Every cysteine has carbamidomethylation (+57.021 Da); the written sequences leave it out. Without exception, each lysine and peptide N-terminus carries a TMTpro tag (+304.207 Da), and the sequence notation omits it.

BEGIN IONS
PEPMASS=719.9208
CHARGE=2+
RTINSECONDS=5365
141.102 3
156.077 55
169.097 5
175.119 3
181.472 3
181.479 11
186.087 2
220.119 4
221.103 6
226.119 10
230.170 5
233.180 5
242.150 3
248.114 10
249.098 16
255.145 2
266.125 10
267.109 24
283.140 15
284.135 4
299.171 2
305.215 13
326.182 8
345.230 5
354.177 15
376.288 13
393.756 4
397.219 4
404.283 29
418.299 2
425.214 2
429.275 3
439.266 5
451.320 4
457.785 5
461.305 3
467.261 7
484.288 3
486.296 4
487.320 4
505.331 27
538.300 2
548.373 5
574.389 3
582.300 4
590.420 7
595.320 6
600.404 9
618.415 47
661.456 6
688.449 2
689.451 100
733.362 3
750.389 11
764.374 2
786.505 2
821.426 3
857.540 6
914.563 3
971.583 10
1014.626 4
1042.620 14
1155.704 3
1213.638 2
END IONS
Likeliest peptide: VTLAPAGGALQH
Probability correct: 0.99
Other contenders: none in contention
Modified residues: only the fixed ones | Formula: C58[13C]7H108N16[15N]2O18 | Monoisotopic mass: 1437.8265 Da | Error: +0.4 ppm | Share of listed intensity explained: 78% | Protein: Insulin receptor substrate 2 (Irs2, P81122) | Residues: 413-424 | Taxon: Mus musculus | Observed mass: 1437.827 Da | Peptide ends: one end was not made by the enzyme | Order not shown by the fragments: none
Peak identities:
m/z 156.08: y_1
m/z 284.14: y_2
m/z 397.22: y_3
m/z 582.30: y_6
m/z 750.39: y_8
m/z 821.43: y_9
m/z 404.28: b_1
m/z 505.33: b_2
m/z 618.42: b_3
m/z 689.45: b_4
m/z 786.51: b_5
m/z 857.54: b_6
m/z 914.56: b_7
m/z 971.58: b_8
m/z 1042.62: b_9
m/z 1155.70: b_10
m/z 266.13: y_2-H2O
m/z 267.11: y_2-NH3
m/z 283.14: y_6-NH3 2+
m/z 733.36: y_8-NH3
m/z 487.32: b_2-H2O
m/z 600.40: b_3-H2O
m/z 376.29: a_1
m/z 590.42: a_3
m/z 661.46: a_4
m/z 1014.63: a_9
m/z 141.10: AP-CO internal
m/z 169.10: AP internal
m/z 186.09: AGG internal
m/z 226.12: PAG internal
m/z 242.15: LQ internal
m/z 299.17: GGAL internal
m/z 354.18: PAGGA internal
m/z 467.26: PAGGAL internal
m/z 305.22: whole tag

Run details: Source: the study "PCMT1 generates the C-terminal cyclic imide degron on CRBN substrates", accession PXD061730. The study covers Homo sapiens and Mus musculus. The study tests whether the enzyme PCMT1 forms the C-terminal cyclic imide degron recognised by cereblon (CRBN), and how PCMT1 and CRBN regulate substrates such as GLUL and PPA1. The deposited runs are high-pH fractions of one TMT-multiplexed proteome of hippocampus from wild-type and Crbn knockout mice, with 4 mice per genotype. Sample details: run type: fraction series; material: hippocampus; tmt channels: wild type and Crbn knockout mice (4 each); fraction: 14. Digestion of the proteins employed trypsin. For these measurements the instrument was Orbitrap Eclipse and fragmentation was done by HCD.